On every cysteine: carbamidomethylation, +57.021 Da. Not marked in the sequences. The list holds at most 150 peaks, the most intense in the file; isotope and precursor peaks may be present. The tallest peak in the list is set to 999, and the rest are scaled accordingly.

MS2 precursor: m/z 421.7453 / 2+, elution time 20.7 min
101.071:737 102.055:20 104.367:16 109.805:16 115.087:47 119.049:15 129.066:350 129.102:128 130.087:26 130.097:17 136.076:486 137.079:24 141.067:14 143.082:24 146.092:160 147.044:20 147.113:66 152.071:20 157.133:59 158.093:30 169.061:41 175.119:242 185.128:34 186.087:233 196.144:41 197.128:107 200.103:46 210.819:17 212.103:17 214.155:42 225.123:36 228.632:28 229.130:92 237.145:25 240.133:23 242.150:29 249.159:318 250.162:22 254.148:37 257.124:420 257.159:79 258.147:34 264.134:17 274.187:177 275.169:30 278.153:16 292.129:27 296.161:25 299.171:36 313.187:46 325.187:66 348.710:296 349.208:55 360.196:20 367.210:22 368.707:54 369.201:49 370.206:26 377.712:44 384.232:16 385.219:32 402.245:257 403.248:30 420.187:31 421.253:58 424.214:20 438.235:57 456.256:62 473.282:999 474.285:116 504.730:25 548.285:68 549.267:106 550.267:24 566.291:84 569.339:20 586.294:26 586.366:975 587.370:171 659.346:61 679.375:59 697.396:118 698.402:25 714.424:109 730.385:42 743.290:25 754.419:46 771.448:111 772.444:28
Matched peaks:
101.071	a2
129.066	b2
157.133	int(LA-CO)
158.093	y1-NH3
175.119	y1
185.128	int(LA)
186.087	int(GQ)
200.103	int(AQ)
214.155	int(QL-CO)
228.632	y4-NH3++
229.130	a3
237.145	y4++
242.150	int(QL)
257.124	b3
257.159	y2-NH3
274.187	y2
299.171	int(GQL)
313.187	int(QLA)
370.206	int(GQLA)
377.712	y7-NH3++
384.232	y3-H2O
385.219	y3-NH3
402.245	y3
403.248	y3 isotope
424.214	b5-NH3
456.256	y4-NH3
473.282	y4
474.285	y4 isotope
569.339	y5-NH3
586.366	y5
587.370	y5 isotope
697.396	y6-NH3
698.402	y6-NH3 isotope
714.424	y6
754.419	y7-NH3
771.448	y7
772.444	y7 isotope
Ranked matches:
1) AGQLAQVR | high, 99%
Modified residues: none | Elemental formula: C35H63N13O11 | Error: -1.1 ppm | Intensity explained: 65% | Cleavages seen: 7 of 7 | Observed mass: 841.476 Da | Stretches of unproven order: none

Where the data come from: The sample under study is from Marchantia polymorpha. Sample conditions: run type: fraction series; material: thallus with rhizoids; pooled conditions: Tak-1, Tak-2, Mpfer-1, Mpmri-1; extract: strong cation exchange fractionation; fraction: SCX fraction 6. The digestion used trypsin. The measurements used Q Exactive Plus as the mass spectrometer and HCD for fragmentation.